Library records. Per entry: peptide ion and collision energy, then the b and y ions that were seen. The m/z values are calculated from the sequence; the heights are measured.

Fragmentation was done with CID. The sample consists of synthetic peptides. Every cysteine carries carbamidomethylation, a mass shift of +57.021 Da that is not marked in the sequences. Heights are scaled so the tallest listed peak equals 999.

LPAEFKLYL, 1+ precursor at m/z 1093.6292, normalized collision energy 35
411.224 30 b4
536.344 48 y4
558.292 82 b5
683.413 54 y5
686.387 298 b6
799.471 591 b7
812.455 41 y6
883.492 20 y7
962.535 999 b8
980.545 41 y8

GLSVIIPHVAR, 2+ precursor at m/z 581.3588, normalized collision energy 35
171.113 15 b2
175.119 44 y1
246.156 55 y2
258.145 60 b3
290.172 58 y5++
345.224 59 y3
346.714 33 y6++
357.213 165 b4
403.256 96 y7++
409.250 3 b8++
458.784 4 b9++
470.297 417 b5
482.283 64 y4
494.303 2 b10++
496.306 535 y9++
579.336 3 y5
680.434 16 b7
692.420 999 y6
805.504 911 y7
817.493 32 b8
904.573 86 y8
916.561 67 b9
987.599 37 b10
991.605 77 y9

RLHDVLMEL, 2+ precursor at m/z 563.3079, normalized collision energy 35
261.145 101 y2
270.192 12 b2
311.177 16 b5++
367.719 110 b6++
392.185 77 y3
407.251 41 b3
428.715 3 y7++
433.239 145 b7++
485.257 9 y8++
497.761 999 b8++
505.269 50 y4
522.278 67 b4
604.337 19 y5
621.347 138 b5
719.364 7 y6
734.431 236 b6
856.423 15 y7
865.471 261 b7
969.507 1 y8
994.514 24 b8

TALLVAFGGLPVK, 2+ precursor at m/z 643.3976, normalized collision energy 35
246.181 14 y2
286.176 90 b3
343.234 846 y3
399.260 135 b4
444.271 3 y9++
456.318 277 y4
498.329 206 b5
500.813 7 y10++
513.340 210 y5
557.355 93 y11++
569.366 189 b6
570.361 394 y6
592.874 2 y12++
716.434 180 b7
717.429 479 y7
773.456 123 b8
788.466 617 y8
830.477 230 b9
887.535 385 y9
943.561 999 b10
1000.619 122 y10
1040.614 13 b11
1113.703 48 y11
1139.682 359 b12

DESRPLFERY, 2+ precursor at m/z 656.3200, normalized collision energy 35
182.081 1 y1
245.077 21 b2
293.135 7 b5++
332.109 8 b3
338.182 88 y2
364.192 5 y5++
412.719 17 y6++
423.211 3 b7++
467.225 14 y3
488.210 85 b4
490.769 11 y7++
534.285 999 y8++
565.783 152 b9++
585.263 12 b5
598.807 754 y9++
614.293 30 y4
698.347 19 b6
727.377 13 y5
824.430 275 y6
845.415 42 b7
974.458 113 b8
980.531 1 y7
1067.563 8 y8
1130.559 7 b9

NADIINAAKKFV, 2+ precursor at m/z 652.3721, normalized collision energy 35
186.087 82 b2
265.155 209 y2
301.114 317 b3
332.213 2 y6++
389.235 14 y7++
393.250 202 y3
414.198 295 b4
445.777 37 y8++
456.251 11 b9++
502.319 314 y9++
520.298 29 b10++
521.345 185 y4
527.282 143 b5
559.832 392 y10++
592.382 139 y5
593.833 999 b11++
595.351 97 y11++
641.325 17 b6
663.419 83 y6
712.362 88 b7
777.462 429 y7
783.400 129 b8
890.546 473 y8
911.495 81 b9
1003.630 162 y9
1039.589 383 b10
1118.657 111 y10
1186.658 3 b11
1189.694 3 y11

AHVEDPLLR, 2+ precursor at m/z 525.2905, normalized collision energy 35
175.119 28 y1
209.103 565 b2
219.111 1 b4++
288.203 12 y2
308.172 365 b3
325.151 1 b6++
381.693 1 b7++
401.287 5 y3
421.243 1 y7++
437.214 77 b4
438.235 21 b8++
489.772 301 y8++
498.340 916 y4
552.241 574 b5
613.367 126 y5
649.294 5 b6
742.409 571 y6
762.378 13 b7
841.478 999 y7
875.462 39 b8
978.537 1 y8

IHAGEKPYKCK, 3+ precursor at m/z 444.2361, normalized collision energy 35
147.113 12 y1
190.108 4 b4++
218.123 1 y3++
251.150 217 b2
254.629 6 b5++
299.655 14 y4++
307.143 13 y2
318.677 14 b6++
322.187 62 b3
348.181 99 y5++
367.203 28 b7++
379.209 21 b4
412.228 125 y6++
435.238 253 y3
505.260 167 y8++
508.251 91 b5
512.782 34 b9++
540.779 999 y9++
592.798 59 b10++
598.302 10 y4
609.308 124 y10++
636.346 29 b6
695.354 53 y5
733.399 7 b7
896.462 1 b8
952.492 5 y7
1024.557 1 b9

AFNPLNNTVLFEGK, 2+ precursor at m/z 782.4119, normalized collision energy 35
219.113 2 b2
333.156 143 b3
333.177 143 y3
397.226 1 y7++
430.208 14 b4
480.245 163 y4
511.269 1 y9++
543.293 26 b5
567.811 10 y10++
593.329 201 y5
616.338 518 y11++
657.336 42 b6
673.359 682 y12++
692.398 72 y6
746.893 20 y13++
771.378 18 b7
793.445 75 y7
872.426 20 b8
907.488 155 y8
971.495 59 b9
1021.531 233 y9
1084.579 73 b10
1134.615 47 y10
1231.647 999 b11
1231.668 999 y11
1345.711 59 y12
1360.690 82 b12
1417.711 11 b13